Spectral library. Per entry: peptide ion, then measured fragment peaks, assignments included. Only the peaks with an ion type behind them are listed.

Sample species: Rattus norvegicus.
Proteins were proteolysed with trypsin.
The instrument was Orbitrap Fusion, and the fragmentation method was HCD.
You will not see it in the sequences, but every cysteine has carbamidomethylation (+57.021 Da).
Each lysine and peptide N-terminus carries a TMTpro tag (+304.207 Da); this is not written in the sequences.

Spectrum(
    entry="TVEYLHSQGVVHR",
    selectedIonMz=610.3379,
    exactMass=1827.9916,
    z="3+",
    moz=np.array([136.076,157.108,158.092,175.119,225.098,237.135,251.150,273.119,295.151,305.214,312.177,394.219,406.262,411.246,451.241,460.246,477.336,487.319,505.330,550.309,567.336,606.378,634.373,678.365,695.395,765.398,769.441,782.426,797.436,882.525,910.520,919.486,1032.569,1195.632]),
    ab=np.array([67.5,4.2,9.7,61.5,13.1,8.1,7.2,4.6,14.5,11.5,12.1,4.8,35.4,11.7,10.8,5.8,4.6,5.3,26.9,4.3,26.7,9.7,100.0,7.9,19.6,6.0,18.0,70.2,74.4,7.9,29.8,24.6,7.4,4.9]),
    assignment=["imm Y","y(1)-H2O+","y(1)-NH3+","y(1)+","int HS","int VH","int LH","int SQG","y(2)-NH3+","tag ion","y(2)+","y(3)-NH3+","b(1)+","y(3)+","y(8)-H2O++","y(8)++","a(2)+","b(2)-H2O+","b(2)+","y(5)-NH3+","y(5)+","a(3)+","b(3)+","y(6)-NH3+","y(6)+","y(7)-NH3+","a(4)+","y(7)+","b(4)+","a(5)+","b(5)+","y(8)+","y(9)+","y(10)+"]
)
Confidence in the match: 99%

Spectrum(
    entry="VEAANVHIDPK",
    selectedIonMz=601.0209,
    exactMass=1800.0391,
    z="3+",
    moz=np.array([186.087,209.140,223.155,237.135,251.150,257.124,274.690,305.214,366.177,376.288,404.283,451.320,457.275,504.776,513.289,530.362,533.326,548.373,576.367,604.363,627.345,645.389,663.400,675.400,761.447,776.485,789.443,860.516,888.511]),
    ab=np.array([3.7,2.1,10.6,4.0,6.6,2.1,1.5,10.9,6.8,5.7,15.1,22.2,2.0,1.4,5.3,1.9,16.4,100.0,1.6,25.4,2.3,2.4,8.2,26.0,5.0,1.9,64.4,6.0,29.9]),
    assignment=["int AN","int VH-CO","int HI-CO","int VH","int HI","int AAN","y(2)++","tag ion","int HID","a(1)+","b(1)+","y(1)+","y(5)++","b(7)-NH3++","b(7)++","y(2)-H2O+","b(2)+","y(2)+","a(3)+","b(3)+","b(9)++","y(3)-H2O+","y(3)+","b(4)+","a(5)+","y(4)+","b(5)+","a(6)+","b(6)+"]
)
Confidence in the match: 99%

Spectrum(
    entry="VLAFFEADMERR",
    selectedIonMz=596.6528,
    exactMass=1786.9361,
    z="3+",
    moz=np.array([120.081,157.108,158.092,166.114,175.119,267.149,277.118,295.144,296.155,305.214,313.209,314.193,331.220,376.288,389.186,404.282,417.191,443.236,517.367,574.276,588.404,591.303,689.302,692.836,707.477,735.472,760.339,777.365,889.384,1036.448,1183.521,1254.556]),
    ab=np.array([100.0,3.8,4.9,33.8,55.7,4.3,7.8,4.7,32.8,10.2,3.8,8.9,9.3,12.2,9.1,35.1,4.0,6.2,38.3,10.2,58.4,12.4,5.1,5.9,6.1,23.9,10.1,5.0,3.9,5.2,5.5,5.5]),
    assignment=["imm F","y(1)-H2O+","y(1)-NH3+","y(2)++","y(1)+","int FF-CO","int FE","int FF","y(4)++","tag ion","y(2)-H2O+","y(2)-NH3+","y(2)+","a(1)+","y(6)++","b(1)+","int MER","y(3)-NH3+","b(2)+","y(4)-NH3+","b(3)+","y(4)+","y(5)-NH3+","y(11)++","a(4)+","b(4)+","y(6)-NH3+","y(6)+","y(7)-NH3+","y(8)-NH3+","y(9)-NH3+","y(10)-NH3+"]
)
Confidence in the match: 99%

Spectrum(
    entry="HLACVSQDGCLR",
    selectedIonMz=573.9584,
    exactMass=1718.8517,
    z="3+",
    moz=np.array([158.092,175.119,216.098,218.059,221.640,232.075,271.176,278.182,288.202,305.214,313.701,333.086,393.716,414.278,442.273,488.229,505.255,527.362,555.357,598.399,603.255,620.282,626.394,731.313,748.340,758.429,786.425,817.363,818.346,835.372,934.441,1094.470,1165.505]),
    ab=np.array([3.7,12.9,2.2,2.7,19.1,2.9,4.5,27.6,3.6,8.3,18.7,2.9,8.2,19.9,100.0,1.5,44.1,3.2,15.4,1.6,1.9,10.6,18.3,5.4,5.7,1.7,1.9,1.4,1.7,25.9,6.4,3.6,1.6]),
    assignment=["y(1)-NH3+","y(1)+","int SQ","int GC","b(1)++","int AC","y(2)-NH3+","b(2)++","y(2)+","tag ion","b(3)++","int DGC","b(4)++","a(1)+","b(1)+","y(4)-NH3+","y(4)+","a(2)+","b(2)+","a(3)+","y(5)-NH3+","y(5)+","b(3)+","y(6)-NH3+","y(6)+","a(4)+","b(4)+","y(7)-H2O+","y(7)-NH3+","y(7)+","y(8)+","y(9)+","y(10)+"]
)
Confidence in the match: 99%

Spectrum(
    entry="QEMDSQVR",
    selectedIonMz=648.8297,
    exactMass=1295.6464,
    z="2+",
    moz=np.array([157.108,158.092,175.119,203.066,216.098,247.075,257.161,274.187,305.214,313.114,315.166,331.124,402.246,405.278,433.273,471.268,472.251,489.278,534.320,562.315,587.278,604.304,693.357,735.346,808.383,864.388,895.414,1005.462,1023.472]),
    ab=np.array([2.0,9.6,38.6,2.4,9.9,3.7,11.7,4.9,5.3,2.0,3.0,2.2,3.5,4.1,16.8,5.0,4.3,100.0,3.0,15.5,2.4,3.1,6.4,10.4,17.7,5.2,3.6,1.8,2.9]),
    assignment=["y(1)-H2O+","y(1)-NH3+","y(1)+","int DS","int SQ","int MD","y(2)-NH3+","y(2)+","tag ion","int DSQ-H2O","int SQV","int DSQ","y(3)+","a(1)+","b(1)+","y(4)-H2O+","y(4)-NH3+","y(4)+","a(2)+","b(2)+","y(5)-NH3+","y(5)+","b(3)+","y(6)+","b(4)+","y(7)+","b(5)+","b(6)-H2O+","b(6)+"]
)
Confidence in the match: 99%

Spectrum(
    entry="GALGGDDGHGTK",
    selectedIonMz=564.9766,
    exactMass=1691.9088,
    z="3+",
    moz=np.array([167.093,195.088,230.077,252.109,305.214,310.114,345.104,362.235,364.722,373.727,405.278,433.273,451.320,518.362,534.357,542.770,546.357,552.367,591.378,603.379,609.389,660.399,746.449,775.426,890.454,947.475]),
    ab=np.array([35.8,40.4,6.1,6.5,63.7,6.2,6.0,39.8,9.9,19.2,17.4,88.2,81.5,12.9,6.4,11.3,48.1,43.0,12.9,21.4,100.0,13.5,6.3,29.5,47.1,45.2]),
    assignment=["int GH-CO","int GH","int GGD","int GHG","tag ion","int DGH","int GGDD","b(1)+","y(4)-H2O++","y(4)++","a(2)+","b(2)+","y(1)+","a(3)+","y(2)-H2O+","b(9)++","b(3)+","y(2)+","y(3)-H2O+","b(4)+","y(3)+","b(5)+","y(4)+","b(6)+","b(7)+","b(8)+"]
)
Confidence in the match: 99%